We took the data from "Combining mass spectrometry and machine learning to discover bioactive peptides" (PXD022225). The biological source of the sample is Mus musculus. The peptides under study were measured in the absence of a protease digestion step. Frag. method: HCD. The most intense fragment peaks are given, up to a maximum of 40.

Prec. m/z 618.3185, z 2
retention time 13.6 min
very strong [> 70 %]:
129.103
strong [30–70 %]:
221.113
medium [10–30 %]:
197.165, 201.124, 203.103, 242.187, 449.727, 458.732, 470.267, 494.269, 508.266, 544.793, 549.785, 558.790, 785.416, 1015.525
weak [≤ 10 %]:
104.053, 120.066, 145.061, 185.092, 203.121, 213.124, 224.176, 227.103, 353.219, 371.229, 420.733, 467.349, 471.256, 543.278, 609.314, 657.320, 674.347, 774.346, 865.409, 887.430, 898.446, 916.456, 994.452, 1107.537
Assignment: KLEGDNKMVTT
Probability correct: 0.99
Molecular formula: C51H90N14O19S
Calculated mass: 1234.6227 Da
Mass error: -0.2 ppm
Bond coverage: 9 of 10
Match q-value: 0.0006
Observed mass: 1234.622 Da
Peak annotations:
y1	120.066
y2	221.113
y8	865.409
y9	994.452
y10	1107.537
b2	242.187
b3	371.229
b5	543.278
b6	657.320
b7	785.416
b8	916.456
b8(2+)	458.732
b9	1015.525
b9(2+)	508.266
b10(2+)	558.790
y2-18	203.103
b2-18	224.176
b3-18	353.219
b8-18	898.446
b8-18(2+)	449.727
b10-18(2+)	549.785
precursor-18(2+)	609.314
int. VT	201.124
imm(M)	104.053